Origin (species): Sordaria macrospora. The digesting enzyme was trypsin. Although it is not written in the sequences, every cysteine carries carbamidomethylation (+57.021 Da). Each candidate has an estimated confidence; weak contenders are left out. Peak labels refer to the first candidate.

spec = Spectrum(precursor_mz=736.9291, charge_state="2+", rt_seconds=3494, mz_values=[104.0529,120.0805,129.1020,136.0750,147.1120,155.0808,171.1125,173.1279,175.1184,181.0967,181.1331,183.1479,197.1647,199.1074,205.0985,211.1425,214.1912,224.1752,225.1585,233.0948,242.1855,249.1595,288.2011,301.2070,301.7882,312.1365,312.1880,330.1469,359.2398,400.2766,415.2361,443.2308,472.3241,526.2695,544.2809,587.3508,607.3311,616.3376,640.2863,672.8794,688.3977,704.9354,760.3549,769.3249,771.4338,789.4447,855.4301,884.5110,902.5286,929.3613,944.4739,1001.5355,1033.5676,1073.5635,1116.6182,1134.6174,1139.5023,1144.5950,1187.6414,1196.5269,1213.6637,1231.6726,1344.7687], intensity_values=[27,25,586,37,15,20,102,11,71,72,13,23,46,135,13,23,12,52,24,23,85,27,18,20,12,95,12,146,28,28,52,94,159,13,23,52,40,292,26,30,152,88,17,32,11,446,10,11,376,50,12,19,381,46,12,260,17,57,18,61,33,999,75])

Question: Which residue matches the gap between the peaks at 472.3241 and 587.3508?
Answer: gap=115.0267; residue=aspartate (D); residue mass=115.0269

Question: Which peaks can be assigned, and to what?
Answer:
| m/z | ion |
|---|---|
| 175.1184 | y1 |
| 288.2011 | y2 |
| 359.2398 | y3 |
| 472.3241 | y4 |
| 587.3508 | y5 |
| 688.3977 | y6 |
| 789.4447 | y7 |
| 902.5286 | y8 |
| 1033.5676 | y9 |
| 1134.6174 | y10 |
| 1231.6726 | y11 |
| 616.3376 | y11^2 |
| 672.8794 | y12^2 |
| 242.1855 | b2 |
| 1001.5355 | b9 |
| 771.4338 | y7-18 |
| 884.5110 | y8-18 |
| 1213.6637 | y11-18 |
| 607.3311 | y11-18^2 |
| 224.1752 | b2-18 |
| 225.1585 | b2-17 |
| 214.1912 | a2 |
| 171.1125 | internal PT-28 |
| 181.0967 | internal PT-18 |
| 183.1479 | internal LP-28 |
| 199.1074 | internal PT |
| 205.0985 | internal TM-28 |
| 211.1425 | internal LP |
| 233.0948 | internal TM |
| 312.1365 | internal PTM-18 |
| 330.1469 | internal PTM |
| 443.2308 | internal LPTM |
| 544.2809 | internal PTMLT |
| 104.0529 | immonium M |

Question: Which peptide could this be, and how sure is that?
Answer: KLPTMLTTDLALR, probability 0.99

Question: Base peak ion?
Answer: The annotation at m/z 1231.6726 is y11, which stands for the last 11 residues (PTMLTTDLALR), charge 1+.

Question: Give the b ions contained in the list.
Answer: b2 and b9.

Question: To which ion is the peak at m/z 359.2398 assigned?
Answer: What appears at m/z 359.2398 is y3, namely the last 3 residues (ALR), charge 1+.

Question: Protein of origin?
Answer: Catalase-peroxidase (katG, A0A8S8ZXI8), residues 344 to 356.